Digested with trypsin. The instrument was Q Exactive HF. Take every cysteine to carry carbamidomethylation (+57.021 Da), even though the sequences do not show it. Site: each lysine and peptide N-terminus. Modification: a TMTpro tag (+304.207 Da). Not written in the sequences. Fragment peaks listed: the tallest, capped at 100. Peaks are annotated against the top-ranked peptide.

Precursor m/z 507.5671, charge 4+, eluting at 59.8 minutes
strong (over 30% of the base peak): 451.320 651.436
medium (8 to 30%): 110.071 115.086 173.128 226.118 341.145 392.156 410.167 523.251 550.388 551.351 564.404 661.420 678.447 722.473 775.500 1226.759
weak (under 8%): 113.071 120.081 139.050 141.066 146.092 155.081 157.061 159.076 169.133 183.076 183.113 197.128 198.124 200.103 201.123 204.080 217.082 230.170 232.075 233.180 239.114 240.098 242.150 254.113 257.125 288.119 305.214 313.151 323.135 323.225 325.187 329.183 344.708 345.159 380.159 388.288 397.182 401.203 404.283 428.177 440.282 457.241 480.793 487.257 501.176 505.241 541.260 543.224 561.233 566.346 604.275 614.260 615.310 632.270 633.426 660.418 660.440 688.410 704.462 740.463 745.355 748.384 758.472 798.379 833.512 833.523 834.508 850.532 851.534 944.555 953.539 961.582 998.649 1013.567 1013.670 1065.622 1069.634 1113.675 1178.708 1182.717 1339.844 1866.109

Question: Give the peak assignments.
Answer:
  110.07 imm(H)
  120.08 imm(F)
  305.21 tag ion
  344.71 b3++
  404.28 b1+
  451.32 y1+
  551.35 b2+
  566.35 y2+
  660.42 a3+
  661.42 y6-H2O++
  688.41 b3+
  998.65 y3+
  1113.68 y4+
  1226.76 y5+
  1339.84 y6+

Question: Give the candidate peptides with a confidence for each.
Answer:
* VFHILDKDK | 99%

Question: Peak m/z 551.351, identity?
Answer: You are looking at b2+ at m/z 551.351, which corresponds to the first 2 residues (VF), charge 1+.